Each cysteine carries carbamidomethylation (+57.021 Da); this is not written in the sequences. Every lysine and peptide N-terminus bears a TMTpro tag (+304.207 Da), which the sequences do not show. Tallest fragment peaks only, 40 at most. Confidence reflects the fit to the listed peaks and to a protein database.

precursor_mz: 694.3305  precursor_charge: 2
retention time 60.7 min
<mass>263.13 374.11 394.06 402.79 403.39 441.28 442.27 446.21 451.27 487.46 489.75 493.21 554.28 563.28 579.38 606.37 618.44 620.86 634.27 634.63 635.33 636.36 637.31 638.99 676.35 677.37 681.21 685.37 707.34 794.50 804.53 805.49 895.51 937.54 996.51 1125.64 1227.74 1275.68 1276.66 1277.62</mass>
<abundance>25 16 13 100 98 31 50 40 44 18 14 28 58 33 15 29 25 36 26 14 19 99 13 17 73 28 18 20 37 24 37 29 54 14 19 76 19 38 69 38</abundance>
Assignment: GMLTSTTEDE (confidence 99%)
PTMs: only the fixed ones | Chemical formula: C50[13C]7H95N11[15N]2O24S | Precursor error: -3.2 ppm | Protein: Phosphatidate cytidylyltransferase 2 (CDS2, O95674) | Taxon: Homo sapiens | Measured neutral mass: 1386.646 Da
Explained peaks: 263.13: y(2); 374.11: y(3)-H2O; 493.21: y(4) or b(2); 606.37: b(3); 681.21: y(6); 685.37: prec-H2O²⁺; 707.34: b(4); 794.50: b(5); 895.51: y(8) or b(6); 996.51: b(7); 1125.64: b(8)

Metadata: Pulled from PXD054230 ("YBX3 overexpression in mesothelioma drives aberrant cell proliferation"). In terms of species, the sample is from Homo sapiens. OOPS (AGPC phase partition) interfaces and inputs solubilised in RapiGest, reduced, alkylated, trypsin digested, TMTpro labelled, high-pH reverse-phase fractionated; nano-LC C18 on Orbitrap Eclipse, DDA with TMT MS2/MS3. Experimental condition: material: cultured cells; mixed conditions: mesothelioma patient-derived cell lines 7T, 8T, 13T and healthy primary control cells. Digest: trypsin. Fragmentation = CID. MS2 resolution: low (0.5 m/z tolerance).